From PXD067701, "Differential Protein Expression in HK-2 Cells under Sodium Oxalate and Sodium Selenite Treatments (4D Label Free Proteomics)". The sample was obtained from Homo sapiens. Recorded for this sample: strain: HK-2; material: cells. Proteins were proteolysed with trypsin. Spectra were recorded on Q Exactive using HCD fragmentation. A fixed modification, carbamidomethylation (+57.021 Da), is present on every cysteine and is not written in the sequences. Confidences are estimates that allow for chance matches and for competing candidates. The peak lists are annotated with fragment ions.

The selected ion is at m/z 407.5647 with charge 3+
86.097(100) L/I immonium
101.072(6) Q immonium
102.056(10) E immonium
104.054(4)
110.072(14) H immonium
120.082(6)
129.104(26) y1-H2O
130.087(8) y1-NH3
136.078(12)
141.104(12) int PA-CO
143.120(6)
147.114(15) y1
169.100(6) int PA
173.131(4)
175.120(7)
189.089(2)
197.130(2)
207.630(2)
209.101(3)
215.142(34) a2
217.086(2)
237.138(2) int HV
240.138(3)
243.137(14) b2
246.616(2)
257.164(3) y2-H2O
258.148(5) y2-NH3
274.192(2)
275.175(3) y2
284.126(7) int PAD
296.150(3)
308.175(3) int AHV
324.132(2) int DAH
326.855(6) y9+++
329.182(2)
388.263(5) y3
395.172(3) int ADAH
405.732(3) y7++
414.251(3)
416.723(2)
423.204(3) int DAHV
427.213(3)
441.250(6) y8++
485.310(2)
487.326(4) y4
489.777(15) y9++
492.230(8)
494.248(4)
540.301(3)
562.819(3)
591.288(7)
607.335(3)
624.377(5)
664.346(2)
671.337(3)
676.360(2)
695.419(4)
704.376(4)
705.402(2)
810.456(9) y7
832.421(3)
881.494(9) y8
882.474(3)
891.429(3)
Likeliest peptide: IEPADAHVLQK, probability 99%
Elemental formula: C54H89N15O17 | Precursor error: +13.2 ppm | Intensity explained: 72% | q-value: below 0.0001 | Order not shown by the fragments: I1-E2, D5-H7